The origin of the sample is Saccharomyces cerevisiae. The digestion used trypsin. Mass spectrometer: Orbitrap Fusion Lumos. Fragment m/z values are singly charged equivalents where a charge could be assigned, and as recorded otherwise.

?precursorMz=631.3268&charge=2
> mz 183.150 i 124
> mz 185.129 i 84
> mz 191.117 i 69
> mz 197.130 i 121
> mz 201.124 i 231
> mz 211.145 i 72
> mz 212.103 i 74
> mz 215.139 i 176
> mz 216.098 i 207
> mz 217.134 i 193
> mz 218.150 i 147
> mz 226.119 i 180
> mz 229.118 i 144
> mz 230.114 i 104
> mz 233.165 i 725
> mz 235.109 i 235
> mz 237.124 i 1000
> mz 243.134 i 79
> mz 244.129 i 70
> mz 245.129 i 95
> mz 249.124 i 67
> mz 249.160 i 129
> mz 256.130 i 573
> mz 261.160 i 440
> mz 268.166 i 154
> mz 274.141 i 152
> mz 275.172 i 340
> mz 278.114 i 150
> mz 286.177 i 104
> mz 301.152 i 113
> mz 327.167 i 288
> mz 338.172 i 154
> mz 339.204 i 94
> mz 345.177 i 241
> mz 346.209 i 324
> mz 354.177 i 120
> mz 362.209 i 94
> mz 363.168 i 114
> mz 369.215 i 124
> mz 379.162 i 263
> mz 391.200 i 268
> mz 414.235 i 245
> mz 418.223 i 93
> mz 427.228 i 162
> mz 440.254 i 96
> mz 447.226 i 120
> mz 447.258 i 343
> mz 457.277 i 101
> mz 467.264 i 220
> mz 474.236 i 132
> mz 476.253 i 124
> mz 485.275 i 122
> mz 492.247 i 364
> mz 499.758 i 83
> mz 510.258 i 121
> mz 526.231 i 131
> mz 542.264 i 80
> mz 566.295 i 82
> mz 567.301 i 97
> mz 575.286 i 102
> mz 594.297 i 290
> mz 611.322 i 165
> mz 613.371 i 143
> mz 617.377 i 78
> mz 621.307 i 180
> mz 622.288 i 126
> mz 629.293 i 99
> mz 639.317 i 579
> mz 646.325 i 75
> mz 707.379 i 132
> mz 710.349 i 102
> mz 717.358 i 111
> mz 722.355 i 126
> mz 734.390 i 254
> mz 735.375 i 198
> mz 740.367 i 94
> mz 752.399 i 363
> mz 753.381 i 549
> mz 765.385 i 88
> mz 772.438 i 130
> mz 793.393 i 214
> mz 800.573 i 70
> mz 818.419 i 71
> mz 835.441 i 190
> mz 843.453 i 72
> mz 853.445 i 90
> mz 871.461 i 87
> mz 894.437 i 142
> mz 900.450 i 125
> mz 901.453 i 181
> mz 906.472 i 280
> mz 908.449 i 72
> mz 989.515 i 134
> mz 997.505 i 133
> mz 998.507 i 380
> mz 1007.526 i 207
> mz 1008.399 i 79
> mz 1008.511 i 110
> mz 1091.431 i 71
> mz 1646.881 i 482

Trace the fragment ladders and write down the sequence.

The 2+ precursor ion, m/z 631.3268, has neutral mass 1260.639 Da.

The y-ion series, read from the C-terminus, with a start of 19.018 (water plus a proton):
y2 237.124: +218.106 = a gap that fits A + F (order open)
y3 338.172: +101.048 = T
y5 510.258: +172.086 = a gap that fits A + T (order open)
y? 900.450: +390.192 = a gap, not read here
Going from the last y ion to the whole peptide (MH+): 361.20 = a gap, not read here

Reading from the N-terminal end, the b series starts at a proton (1.007):
b2 261.160: +260.153 = a gap that fits F + L/I (order open)
b3 362.209: +101.049 = T
b4 476.253: +114.044 = N
b5 639.317: +163.064 = Y
b6 752.399: +113.082 = L/I
b7 853.445: +101.046 = T

Joining the ladders at b 853.445 and y 338.172: 71.04 = A

Partial sequence: {260.153}TNYLTAT{218.106}. Any L could be I.

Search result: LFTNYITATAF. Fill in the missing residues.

Gap 260.153 -> LF (260.152)
Gap 218.106 -> AF (218.106)
Calculated mass 1260.639 Da; observed 1260.639 Da.

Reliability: confident, 99%
Ions assigned:
  226.12 ATA-H2O internal
  233.17 a2
  237.12 y2
  244.13 ATA internal
  256.13 TAT-H2O internal
  261.16 b2
  268.17 ITA-H2O internal
  274.14 TAT internal
  286.18 ITA internal
  338.17 y3
  345.18 TATA internal
  362.21 b3
  363.17 FTN internal
  379.16 TNY internal
  391.20 y4-H2O
  476.25 b4
  492.25 y5-H2O
  510.26 y5
  526.23 FTNY internal
  611.32 a5
  621.31 b5-H2O
  622.29 b5-NH3
  639.32 b5
  734.39 b6-H2O
  735.38 b6-NH3
  752.40 b6
  835.44 b7-H2O
  853.45 b7
  900.45 y8
  906.47 b8-H2O
  1007.53 b9-H2O
  1008.51 b9-NH3